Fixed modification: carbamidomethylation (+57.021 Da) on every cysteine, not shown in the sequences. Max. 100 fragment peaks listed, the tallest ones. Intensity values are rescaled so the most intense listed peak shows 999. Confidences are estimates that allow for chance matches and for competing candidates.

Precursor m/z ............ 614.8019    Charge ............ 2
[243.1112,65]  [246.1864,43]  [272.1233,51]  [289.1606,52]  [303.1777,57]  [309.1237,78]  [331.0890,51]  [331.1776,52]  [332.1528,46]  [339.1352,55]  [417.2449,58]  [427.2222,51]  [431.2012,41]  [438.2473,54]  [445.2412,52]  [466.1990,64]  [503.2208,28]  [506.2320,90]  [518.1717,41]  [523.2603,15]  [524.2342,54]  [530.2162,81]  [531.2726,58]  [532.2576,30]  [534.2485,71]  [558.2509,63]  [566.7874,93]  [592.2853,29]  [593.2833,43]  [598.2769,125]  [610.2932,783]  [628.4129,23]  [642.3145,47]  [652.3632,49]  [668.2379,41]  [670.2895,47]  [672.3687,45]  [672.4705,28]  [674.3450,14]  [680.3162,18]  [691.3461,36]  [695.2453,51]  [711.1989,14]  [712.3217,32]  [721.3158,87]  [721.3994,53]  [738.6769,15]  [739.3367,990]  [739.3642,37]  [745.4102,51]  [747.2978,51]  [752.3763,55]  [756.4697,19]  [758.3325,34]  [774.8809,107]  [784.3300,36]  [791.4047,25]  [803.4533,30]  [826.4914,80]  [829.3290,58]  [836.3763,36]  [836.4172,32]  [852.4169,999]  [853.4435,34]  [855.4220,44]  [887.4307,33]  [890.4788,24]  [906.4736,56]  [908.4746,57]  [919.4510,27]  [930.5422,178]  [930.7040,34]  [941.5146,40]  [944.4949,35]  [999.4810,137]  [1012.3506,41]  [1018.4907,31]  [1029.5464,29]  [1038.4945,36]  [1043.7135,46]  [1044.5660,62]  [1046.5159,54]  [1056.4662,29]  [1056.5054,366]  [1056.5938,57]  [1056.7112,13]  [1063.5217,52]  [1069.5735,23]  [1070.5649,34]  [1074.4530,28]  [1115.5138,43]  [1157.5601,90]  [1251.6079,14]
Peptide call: ATGFLESGYQR
Assignment confidence: confident, 99%
Modifications: none
Molecular formula: C54H81N15O18
Monoisotopic mass: 1227.5884 Da
Cleavages seen: 8 of 10
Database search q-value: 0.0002
Residues the ladder does not order: G8-Y9, Q10-R11
What each peak is: 303.1777 y2; 506.2320 y4-NH3; 523.2603 y4; 592.2853 y5-H2O; 610.2932 y5; 721.3158 y6-H2O; 739.3367 y6; 852.4169 y7; 999.4810 y8; 1038.4945 y9-H2O; 1056.5054 y9; 1157.5601 y10

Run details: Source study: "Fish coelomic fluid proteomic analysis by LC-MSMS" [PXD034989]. Proteolysis was carried out with trypsin. MS instrument: timsTOF Pro.